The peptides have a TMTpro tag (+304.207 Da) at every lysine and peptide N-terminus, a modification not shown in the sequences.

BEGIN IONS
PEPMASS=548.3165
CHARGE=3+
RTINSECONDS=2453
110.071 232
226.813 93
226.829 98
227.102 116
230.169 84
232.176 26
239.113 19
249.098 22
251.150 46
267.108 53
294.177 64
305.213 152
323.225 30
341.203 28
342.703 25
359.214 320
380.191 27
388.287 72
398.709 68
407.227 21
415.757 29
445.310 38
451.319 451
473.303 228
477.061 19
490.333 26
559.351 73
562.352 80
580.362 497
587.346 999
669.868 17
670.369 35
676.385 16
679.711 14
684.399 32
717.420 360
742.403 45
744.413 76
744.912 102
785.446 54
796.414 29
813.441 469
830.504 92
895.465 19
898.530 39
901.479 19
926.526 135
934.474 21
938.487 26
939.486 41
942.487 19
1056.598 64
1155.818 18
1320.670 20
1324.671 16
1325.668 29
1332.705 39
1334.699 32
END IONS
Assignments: 110.071 [immonium H], 227.102 [int. PE], 239.113 [int. HE-CO], 249.098 [int. HE-H2O], 251.150 [int. IH], 267.108 [int. HE], 305.213 [intact tag], 359.214 [y3++], 380.191 [int. EIH], 415.757 [y4++], 445.310 [a2+], 451.319 [y1+], 473.303 [b2+], 559.351 [a3+], 562.352 [y2-H2O+], 580.362 [y2+], 587.346 [b3+], 684.399 [b4+], 717.420 [y3+], 785.446 [a5+], 796.414 [b5-NH3+], 813.441 [b5+], 830.504 [y4+], 898.530 [a6+], 926.526 [b6+], 1056.598 [y6+]
Proposed sequence: PANPEIHEK
Posterior probability: 99%
Formula: C61[13C]14H121N15[15N]4O21; Bond coverage: 7 of 8; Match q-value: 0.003

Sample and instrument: Cleaved with trypsin. Note that the instrument was Orbitrap Fusion Lumos.